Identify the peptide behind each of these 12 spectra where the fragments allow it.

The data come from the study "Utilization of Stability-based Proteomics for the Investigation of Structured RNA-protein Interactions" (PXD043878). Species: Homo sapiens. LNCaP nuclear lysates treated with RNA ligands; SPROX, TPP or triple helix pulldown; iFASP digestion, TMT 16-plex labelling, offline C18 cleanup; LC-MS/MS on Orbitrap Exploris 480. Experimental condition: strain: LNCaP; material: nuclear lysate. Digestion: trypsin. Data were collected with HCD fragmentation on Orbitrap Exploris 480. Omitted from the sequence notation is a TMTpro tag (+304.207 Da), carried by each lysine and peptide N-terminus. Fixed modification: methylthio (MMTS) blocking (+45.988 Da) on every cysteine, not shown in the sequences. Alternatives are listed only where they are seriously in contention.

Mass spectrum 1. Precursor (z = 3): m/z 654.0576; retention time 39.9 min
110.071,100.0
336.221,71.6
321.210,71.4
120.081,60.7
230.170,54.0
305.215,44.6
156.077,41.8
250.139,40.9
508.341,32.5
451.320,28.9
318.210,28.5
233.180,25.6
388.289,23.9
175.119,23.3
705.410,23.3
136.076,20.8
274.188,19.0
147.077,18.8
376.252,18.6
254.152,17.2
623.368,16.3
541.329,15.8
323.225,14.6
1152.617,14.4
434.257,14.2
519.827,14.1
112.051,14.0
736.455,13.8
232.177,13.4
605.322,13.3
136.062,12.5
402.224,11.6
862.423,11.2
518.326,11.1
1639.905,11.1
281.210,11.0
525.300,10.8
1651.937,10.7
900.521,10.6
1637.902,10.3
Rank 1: AKTEWLDGK, 90%
Formula: C71[13C]21H149N15[15N]6O24; Theoretical neutral mass: 1959.1611 Da; Precursor error: -5.2 ppm; Observed mass: 1959.151 Da
Matched peaks: 305.22: cleaved tag; 376.25: b_1; 451.32: y_1; 508.34: y_2; 519.83: b_4++; 623.37: y_3; 736.46: y_4; 1152.62: y_7

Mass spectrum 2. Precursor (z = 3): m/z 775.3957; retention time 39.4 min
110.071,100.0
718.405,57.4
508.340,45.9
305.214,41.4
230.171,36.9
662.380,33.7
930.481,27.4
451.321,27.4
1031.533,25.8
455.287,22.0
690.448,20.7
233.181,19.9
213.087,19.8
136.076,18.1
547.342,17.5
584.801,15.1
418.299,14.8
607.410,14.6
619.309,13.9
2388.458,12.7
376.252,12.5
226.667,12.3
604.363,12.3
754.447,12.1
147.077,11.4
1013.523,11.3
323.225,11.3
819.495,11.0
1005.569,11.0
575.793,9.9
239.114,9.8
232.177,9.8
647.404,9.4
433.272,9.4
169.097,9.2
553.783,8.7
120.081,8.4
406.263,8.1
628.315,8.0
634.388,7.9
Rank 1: LEGNPDTHSWEM[Oxidation]VGK, 99%
Formula: C89[13C]14H160N22[15N]4O32S; Theoretical neutral mass: 2323.1764 Da; Precursor error: -4.8 ppm; Observed mass: 2323.165 Da
Matched peaks: 110.07: immonium H; 213.09: int. PD; 239.11: int. TH; 305.21: cleaved tag; 418.30: b_1; 451.32: y_1; 508.34: y_2; 547.34: b_2; 575.79: b_8-H2O++; 584.80: b_8++; 604.36: b_3; 607.41: y_3; 619.31: b_9-H2O++; 628.32: b_9++; 690.45: y_4-CH4SO; 718.41: b_4; 754.45: y_4; 819.50: y_5-CH4SO; 930.48: b_6; 1005.57: y_6-CH4SO; 1013.52: b_7-H2O; 1031.53: b_7

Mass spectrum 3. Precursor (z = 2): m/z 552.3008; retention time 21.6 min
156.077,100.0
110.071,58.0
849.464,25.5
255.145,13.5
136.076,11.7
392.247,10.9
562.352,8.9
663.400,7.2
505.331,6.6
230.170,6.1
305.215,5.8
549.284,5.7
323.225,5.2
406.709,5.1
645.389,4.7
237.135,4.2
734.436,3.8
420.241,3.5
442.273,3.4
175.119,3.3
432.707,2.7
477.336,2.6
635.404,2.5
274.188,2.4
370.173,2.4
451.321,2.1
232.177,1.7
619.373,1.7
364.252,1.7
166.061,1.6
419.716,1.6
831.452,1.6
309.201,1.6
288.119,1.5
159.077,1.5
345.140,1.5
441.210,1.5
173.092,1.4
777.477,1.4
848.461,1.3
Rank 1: SLGTADVH, 99%
Formula: C41[13C]7H79N11[15N]2O16; Theoretical neutral mass: 1102.5943 Da; Precursor error: -6.6 ppm; Observed mass: 1102.587 Da
Matched peaks: 110.07: immonium H; 156.08: y_1; 159.08: int. GT; 173.09: int. TA; 237.14: y_2-H2O; 255.15: y_2; 288.12: int. TAD; 305.22: cleaved tag; 345.14: int. GTAD; 364.25: a_1; 370.17: y_3; 392.25: b_1; 441.21: y_4; 477.34: a_2; 505.33: b_2; 562.35: b_3; 635.40: a_4; 645.39: b_4-H2O; 663.40: b_4; 734.44: b_5; 831.45: b_6-H2O; 849.46: b_6

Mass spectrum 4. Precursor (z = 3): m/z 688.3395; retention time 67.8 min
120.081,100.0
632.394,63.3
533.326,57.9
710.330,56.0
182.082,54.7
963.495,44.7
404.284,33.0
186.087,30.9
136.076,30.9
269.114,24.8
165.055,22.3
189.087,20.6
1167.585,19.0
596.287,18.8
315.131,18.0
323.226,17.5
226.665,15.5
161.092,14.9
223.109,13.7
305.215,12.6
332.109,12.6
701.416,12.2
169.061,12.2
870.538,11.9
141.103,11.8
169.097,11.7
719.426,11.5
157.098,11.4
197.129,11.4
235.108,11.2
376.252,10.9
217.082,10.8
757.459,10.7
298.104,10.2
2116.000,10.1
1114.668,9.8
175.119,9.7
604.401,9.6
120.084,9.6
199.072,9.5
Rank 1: VEVSEDFGVGQEITSY, 99%
Formula: C85[13C]7H140N18[15N]2O33; Theoretical neutral mass: 2062.0067 Da; Precursor error: -4.9 ppm; Observed mass: 2061.997 Da
Matched peaks: 120.08: immonium F; 136.08: immonium Y; 157.10: int. GV; 161.09: int. TS-CO; 182.08: y_1; 186.09: int. GQ; 189.09: int. TS; 199.07: int. SE-H2O; 217.08: int. SE; 269.11: y_2; 305.22: cleaved tag; 315.13: int. GQE; 332.11: int. SED; 404.28: b_1; 533.33: b_2; 604.40: a_3; 632.39: b_3; 701.42: b_4-H2O; 719.43: b_4; 963.50: b_6; 1167.59: b_8

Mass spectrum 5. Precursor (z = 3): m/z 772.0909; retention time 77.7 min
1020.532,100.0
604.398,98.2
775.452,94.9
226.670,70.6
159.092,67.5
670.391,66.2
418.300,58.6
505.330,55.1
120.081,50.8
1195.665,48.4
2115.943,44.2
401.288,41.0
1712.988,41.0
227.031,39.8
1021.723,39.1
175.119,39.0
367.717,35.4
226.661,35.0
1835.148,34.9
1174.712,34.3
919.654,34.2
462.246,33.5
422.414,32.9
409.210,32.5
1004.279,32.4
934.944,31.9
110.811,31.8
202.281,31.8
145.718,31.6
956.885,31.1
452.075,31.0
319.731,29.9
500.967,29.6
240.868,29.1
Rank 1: ISVWDDVGNLIQPGDIIR, 90%
Formula: C98[13C]7H169N25[15N]2O31; Theoretical neutral mass: 2313.2653 Da; Precursor error: -6.2 ppm; Observed mass: 2313.251 Da
Matched peaks: 159.09: immonium W; 175.12: y_1; 401.29: y_3; 418.30: b_1; 505.33: b_2; 604.40: b_3; 670.39: y_6; 1020.53: b_6; 1195.67: y_11

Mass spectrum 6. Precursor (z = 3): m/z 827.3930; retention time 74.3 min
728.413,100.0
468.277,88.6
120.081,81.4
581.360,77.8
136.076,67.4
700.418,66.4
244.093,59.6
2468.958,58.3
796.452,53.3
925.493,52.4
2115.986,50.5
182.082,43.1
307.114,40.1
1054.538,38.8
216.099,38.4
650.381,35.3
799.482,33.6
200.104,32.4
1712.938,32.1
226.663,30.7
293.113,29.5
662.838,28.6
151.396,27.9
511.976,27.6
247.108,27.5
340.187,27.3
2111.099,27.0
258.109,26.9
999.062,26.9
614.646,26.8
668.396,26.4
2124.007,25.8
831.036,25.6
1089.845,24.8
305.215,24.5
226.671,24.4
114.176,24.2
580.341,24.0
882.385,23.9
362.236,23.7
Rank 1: YLSQEEAQAVDQELFNEY, 90%
Formula: C104[13C]7H163N23[15N]2O39; Theoretical neutral mass: 2479.1716 Da; Precursor error: -5.8 ppm; Observed mass: 2479.157 Da
Matched peaks: 120.08: immonium F; 136.08: immonium Y; 182.08: y_1; 293.11: y_2-H2O; 305.22: cleaved tag; 468.28: b_1; 581.36: b_2; 650.38: b_3-H2O; 668.40: b_3; 796.45: b_4; 925.49: b_5; 1054.54: b_6

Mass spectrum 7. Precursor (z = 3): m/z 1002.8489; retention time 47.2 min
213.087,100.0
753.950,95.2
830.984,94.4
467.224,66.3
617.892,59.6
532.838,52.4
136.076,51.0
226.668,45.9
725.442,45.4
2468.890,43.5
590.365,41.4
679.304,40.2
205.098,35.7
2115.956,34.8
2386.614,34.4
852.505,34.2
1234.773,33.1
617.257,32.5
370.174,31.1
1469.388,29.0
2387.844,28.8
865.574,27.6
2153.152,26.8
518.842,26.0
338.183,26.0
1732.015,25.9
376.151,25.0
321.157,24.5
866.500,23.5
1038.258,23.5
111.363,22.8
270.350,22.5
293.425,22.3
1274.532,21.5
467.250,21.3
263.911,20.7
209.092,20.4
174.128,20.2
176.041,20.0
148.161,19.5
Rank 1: KQAQVATGGGPGAPPGSQPDYSAAW, 90%
Formula: C121[13C]14H206N32[15N]4O41; Theoretical neutral mass: 3005.5492 Da; Precursor error: -8.1 ppm; Observed mass: 3005.525 Da
Matched peaks: 136.08: immonium Y; 205.10: y_1; 370.17: int. PGSQ; 376.15: int. PDY; 467.22: int. PPGSQ; 532.84: b_4++; 617.89: b_6++; 725.44: b_9++; 753.95: b_10++; 830.98: b_12++; 865.57: b_2; 866.50: b_13++; 1234.77: b_6; 1732.02: b_13

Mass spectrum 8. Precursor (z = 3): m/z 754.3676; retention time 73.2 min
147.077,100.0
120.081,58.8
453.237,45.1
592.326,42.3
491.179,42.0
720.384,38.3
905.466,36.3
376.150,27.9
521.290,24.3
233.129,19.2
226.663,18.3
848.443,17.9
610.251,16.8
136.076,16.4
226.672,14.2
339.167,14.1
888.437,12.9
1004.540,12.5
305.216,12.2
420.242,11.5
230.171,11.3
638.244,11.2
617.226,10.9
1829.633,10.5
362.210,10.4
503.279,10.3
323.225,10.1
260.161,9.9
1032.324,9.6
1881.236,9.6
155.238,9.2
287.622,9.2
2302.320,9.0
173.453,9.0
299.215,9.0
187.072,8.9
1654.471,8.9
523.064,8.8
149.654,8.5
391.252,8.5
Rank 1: DTAQQGVVNFPYDDFIQ, 99%
Formula: C96[13C]7H150N22[15N]2O33; Theoretical neutral mass: 2260.0973 Da; Precursor error: -7.2 ppm; Observed mass: 2260.081 Da
Matched peaks: 120.08: immonium F; 136.08: immonium Y; 147.08: y_1; 260.16: y_2; 305.22: cleaved tag; 376.15: int. PYD; 420.24: b_1; 491.18: int. PYDD; 503.28: b_2-H2O; 521.29: b_2; 592.33: b_3; 638.24: int. PYDDF; 720.38: b_4; 848.44: b_5; 888.44: b_6-NH3; 905.47: b_6; 1004.54: b_7

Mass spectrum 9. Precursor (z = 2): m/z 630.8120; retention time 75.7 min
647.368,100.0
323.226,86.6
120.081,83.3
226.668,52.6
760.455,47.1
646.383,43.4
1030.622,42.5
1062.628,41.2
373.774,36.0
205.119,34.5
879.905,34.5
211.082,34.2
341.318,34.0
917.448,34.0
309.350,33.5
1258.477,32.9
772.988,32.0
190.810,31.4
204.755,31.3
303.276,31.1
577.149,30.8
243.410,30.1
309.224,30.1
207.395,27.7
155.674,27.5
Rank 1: VQDLFCSV, 55%
Observed mass: 1259.609 Da
Matched peaks: 120.08: immonium F; 205.12: y_2; 647.37: b_3; 760.46: b_4

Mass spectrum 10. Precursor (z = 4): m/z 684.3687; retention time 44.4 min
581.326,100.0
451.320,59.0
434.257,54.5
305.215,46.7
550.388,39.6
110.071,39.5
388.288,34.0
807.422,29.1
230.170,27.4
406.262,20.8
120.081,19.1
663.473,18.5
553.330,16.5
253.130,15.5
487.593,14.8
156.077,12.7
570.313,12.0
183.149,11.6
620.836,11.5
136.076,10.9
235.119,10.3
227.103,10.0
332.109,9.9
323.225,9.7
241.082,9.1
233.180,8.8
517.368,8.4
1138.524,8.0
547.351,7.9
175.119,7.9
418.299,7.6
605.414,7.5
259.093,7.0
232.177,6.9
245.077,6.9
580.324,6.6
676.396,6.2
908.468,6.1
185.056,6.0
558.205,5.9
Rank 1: EFPETDDEEENKLVK, 99%
Formula: C102[13C]21H195N21[15N]6O41; Theoretical neutral mass: 2733.4530 Da; Precursor error: -2.7 ppm; Observed mass: 2733.446 Da
Matched peaks: 120.08: immonium F; 227.10: int. PE; 241.08: int. EE-H2O; 245.08: int. DE; 259.09: int. EE; 305.22: cleaved tag; 332.11: int. TDD; 406.26: a_1; 434.26: b_1; 451.32: y_1; 547.35: int. NK; 550.39: y_2; 553.33: a_2; 558.21: int. PETDD; 581.33: b_2; 605.41: y_5++; 663.47: y_3; 676.40: int. ENK; 807.42: b_4; 908.47: b_5; 1138.52: b_7

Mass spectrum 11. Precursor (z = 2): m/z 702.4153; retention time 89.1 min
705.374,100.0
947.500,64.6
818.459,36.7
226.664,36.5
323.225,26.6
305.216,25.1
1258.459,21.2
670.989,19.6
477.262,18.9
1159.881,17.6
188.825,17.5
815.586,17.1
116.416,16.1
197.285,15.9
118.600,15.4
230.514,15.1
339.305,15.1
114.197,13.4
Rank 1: GDLDLELVLL, 75%
Observed mass: 1402.816 Da
Matched peaks: 305.22: cleaved tag; 477.26: b_2; 705.37: b_4; 818.46: b_5; 947.50: b_6

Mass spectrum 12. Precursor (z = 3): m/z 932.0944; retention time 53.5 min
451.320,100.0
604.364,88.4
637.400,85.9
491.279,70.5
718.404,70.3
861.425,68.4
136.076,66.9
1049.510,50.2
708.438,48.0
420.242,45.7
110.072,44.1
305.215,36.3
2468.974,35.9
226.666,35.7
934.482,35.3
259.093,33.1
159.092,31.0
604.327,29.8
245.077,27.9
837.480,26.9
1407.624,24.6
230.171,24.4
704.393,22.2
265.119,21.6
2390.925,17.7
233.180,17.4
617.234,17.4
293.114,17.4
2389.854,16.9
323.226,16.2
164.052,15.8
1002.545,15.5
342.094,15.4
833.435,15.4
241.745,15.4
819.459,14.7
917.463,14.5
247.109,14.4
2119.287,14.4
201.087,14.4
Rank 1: DALNTDDENDEEEYEAWK, 99%
Formula: C107[13C]14H178N24[15N]4O47; Theoretical neutral mass: 2793.2750 Da; Precursor error: -4.9 ppm; Observed mass: 2793.261 Da
Matched peaks: 136.08: immonium Y; 159.09: immonium W; 201.09: int. EA; 245.08: int. DE; 259.09: int. EE; 265.12: int. EY-CO; 293.11: int. EY; 305.22: cleaved tag; 420.24: b_1; 451.32: y_1; 491.28: b_2; 604.36: b_3; 637.40: y_2; 708.44: y_3; 718.40: b_4; 819.46: b_5; 837.48: y_4; 917.46: b_6-NH3; 934.48: b_6; 1049.51: b_7; 1407.62: b_10